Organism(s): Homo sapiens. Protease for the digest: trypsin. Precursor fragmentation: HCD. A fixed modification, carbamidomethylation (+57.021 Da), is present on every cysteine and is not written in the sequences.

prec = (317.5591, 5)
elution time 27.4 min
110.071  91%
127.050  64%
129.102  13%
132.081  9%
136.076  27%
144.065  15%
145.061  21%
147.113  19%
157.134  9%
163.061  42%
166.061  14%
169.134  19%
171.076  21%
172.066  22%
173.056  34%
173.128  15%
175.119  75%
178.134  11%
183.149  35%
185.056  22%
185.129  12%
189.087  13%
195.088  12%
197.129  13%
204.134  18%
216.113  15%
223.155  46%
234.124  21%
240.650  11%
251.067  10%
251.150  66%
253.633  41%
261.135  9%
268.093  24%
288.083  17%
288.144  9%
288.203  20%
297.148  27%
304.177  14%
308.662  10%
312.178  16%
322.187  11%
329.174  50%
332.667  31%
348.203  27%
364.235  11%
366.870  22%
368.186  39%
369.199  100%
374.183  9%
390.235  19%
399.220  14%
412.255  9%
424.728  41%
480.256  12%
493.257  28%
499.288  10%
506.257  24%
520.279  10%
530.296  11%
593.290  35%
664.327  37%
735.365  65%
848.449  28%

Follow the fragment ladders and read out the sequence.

At charge 5+, a precursor m/z of 317.5591 gives a neutral mass of 1582.759 Da.

Stepping through the y ions from the C-terminus, beginning from water plus a proton (19.018):
y1 175.119: +156.101 = R
y2 312.178: +137.059 = H
y3 369.199: +57.021 = G
y4 506.257: +137.058 = H
y5 593.290: +87.033 = S
y6 664.327: +71.037 = A
y7 735.365: +71.038 = A
y8 848.449: +113.084 = L/I
From the end of the y ladder to the whole peptide (MH+): 735.32 = a stretch of undetermined residues

b series, N-terminal end first, starting from the mass of a proton (1.007):
b2 173.056: +172.049 = a gap that fits D + G (order open)
b3 288.083: +115.027 = D

From b 288.083, y 848.449 and the neutral mass: 448.24 = a stretch of undetermined residues

Partial sequence: <gap 172.049>D<gap 448.24>LAASHGHR. Mass does not tell L from I, so L stands for either.

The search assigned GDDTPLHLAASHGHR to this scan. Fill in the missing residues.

- GD: calculated 172.048, observed 172.049
- TPLH: calculated 448.243, observed 448.24
Whole peptide: calculated 1582.760 Da, measured 1582.759.

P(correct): 0.99
Peak labels:
  110.071 imm(H)
  145.061 a2
  157.134 internal LA-CO
  173.056 b2
  175.119 y1
  185.129 internal LA
  195.088 internal HG
  223.155 internal LH-CO
  251.150 internal LH
  253.633 y4(2+)
  288.083 b3
  288.144 y5-H2O(2+)
  297.148 y5(2+)
  312.178 y2
  322.187 internal HLA
  329.174 y9(3+)
  332.667 y6(2+)
  348.203 internal PLH
  364.235 internal LHL
  366.870 y10(3+)
  368.186 y7(2+)
  369.199 y3
  399.220 y11(3+)
  424.728 y8(2+)
  493.257 y9(2+)
  506.257 y4
  593.290 y5
  664.327 y6
  735.365 y7
  848.449 y8